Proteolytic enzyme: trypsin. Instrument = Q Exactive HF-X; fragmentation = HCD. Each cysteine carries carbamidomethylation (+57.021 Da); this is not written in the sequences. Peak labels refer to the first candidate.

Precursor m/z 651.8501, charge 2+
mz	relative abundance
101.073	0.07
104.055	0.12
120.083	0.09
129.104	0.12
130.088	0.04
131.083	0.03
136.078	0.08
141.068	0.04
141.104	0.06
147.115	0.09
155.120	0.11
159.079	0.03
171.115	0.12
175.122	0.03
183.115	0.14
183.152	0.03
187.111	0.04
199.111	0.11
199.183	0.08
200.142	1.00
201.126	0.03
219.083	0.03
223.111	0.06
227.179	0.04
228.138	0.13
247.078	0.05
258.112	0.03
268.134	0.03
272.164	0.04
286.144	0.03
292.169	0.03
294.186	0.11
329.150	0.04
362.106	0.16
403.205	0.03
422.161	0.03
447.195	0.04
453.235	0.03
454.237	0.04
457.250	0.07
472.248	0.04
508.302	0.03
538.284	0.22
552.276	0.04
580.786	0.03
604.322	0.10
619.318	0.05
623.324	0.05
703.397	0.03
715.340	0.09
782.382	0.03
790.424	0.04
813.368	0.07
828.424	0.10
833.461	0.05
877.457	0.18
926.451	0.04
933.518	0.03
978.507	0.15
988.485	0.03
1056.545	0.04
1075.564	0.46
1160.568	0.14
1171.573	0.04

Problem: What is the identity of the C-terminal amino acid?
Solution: Lysine, written K.

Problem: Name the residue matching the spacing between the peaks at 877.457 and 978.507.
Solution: Gap 101.050: threonine (T), residue mass 101.048.

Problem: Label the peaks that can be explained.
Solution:
- a2, 200.142
- y9, 1075.564
- y9^2, 538.284
- y7, 877.457
- y8, 978.507
- b2, 228.138
- y1-H2O, 129.104
- int. PT-CO, 171.115
- y2, 294.186
- int. PT, 199.111
- y4, 604.322
- y1, 147.115
- imm F, 120.083
- imm Y, 136.078
- y3, 457.250
- int. PTSSVF, 619.318
- int. SV, 187.111
- y1-NH3, 130.088
- y6, 790.424
- int. PTSSV, 472.248
- int. PTS-H2O, 268.134
- int. PTS, 286.144
- y5, 703.397

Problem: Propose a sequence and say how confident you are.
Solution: NIPTSSVFYFK, 99%
Probable second peptide in the scan: MDDIIYEEFK (2+), giving b2 247.078, b3 362.106, y4 552.276, y5 715.340, y6 828.424, y8 1056.545, y9 1171.573